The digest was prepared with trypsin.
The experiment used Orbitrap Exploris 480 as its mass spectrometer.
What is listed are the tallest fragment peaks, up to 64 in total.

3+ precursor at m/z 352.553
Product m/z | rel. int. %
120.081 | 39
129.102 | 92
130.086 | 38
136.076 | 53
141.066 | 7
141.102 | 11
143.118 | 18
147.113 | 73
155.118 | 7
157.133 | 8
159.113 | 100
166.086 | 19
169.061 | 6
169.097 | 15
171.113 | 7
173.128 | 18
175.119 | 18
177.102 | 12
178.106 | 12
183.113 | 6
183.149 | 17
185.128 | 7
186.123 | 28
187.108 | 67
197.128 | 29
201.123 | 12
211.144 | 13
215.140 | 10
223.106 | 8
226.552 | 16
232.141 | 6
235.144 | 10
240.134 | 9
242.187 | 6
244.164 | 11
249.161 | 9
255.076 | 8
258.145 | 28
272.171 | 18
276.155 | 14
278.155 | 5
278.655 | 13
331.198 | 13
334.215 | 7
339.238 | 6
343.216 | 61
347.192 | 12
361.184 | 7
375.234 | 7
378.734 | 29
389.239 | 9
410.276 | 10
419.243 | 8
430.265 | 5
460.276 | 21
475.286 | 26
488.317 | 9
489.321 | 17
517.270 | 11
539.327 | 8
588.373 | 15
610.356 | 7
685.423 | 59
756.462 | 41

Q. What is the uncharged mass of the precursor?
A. M = (m/z − 1.00728) × 3 = 1054.637 Da.

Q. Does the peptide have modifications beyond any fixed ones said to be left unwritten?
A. None to report.

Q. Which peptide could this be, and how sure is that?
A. {"LSVAPIKAEK": 0.99}

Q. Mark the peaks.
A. y1-H2O 129.102, y1-NH3 130.086, y1 147.113, a2 173.128, b2-H2O 183.113, b2 201.123, y2-H2O 258.145, y2 276.155, internal PIK 339.238, y6++ 343.216, y3 347.192, y7++ 378.734, internal APIK 410.276, y4 475.286, y5 588.373, y6 685.423, y7 756.462

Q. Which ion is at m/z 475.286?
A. Ion: y4. m/z: 475.286. Corresponds to the last 4 residues (KAEK), charge 1+.

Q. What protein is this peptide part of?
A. Alcohol dehydrogenase, class IV (Ferpe_1767, H9UE77), residues 379 to 388.

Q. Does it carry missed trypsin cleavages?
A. The chain stayed uncut after K7, which makes 1.

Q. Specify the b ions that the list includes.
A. b2.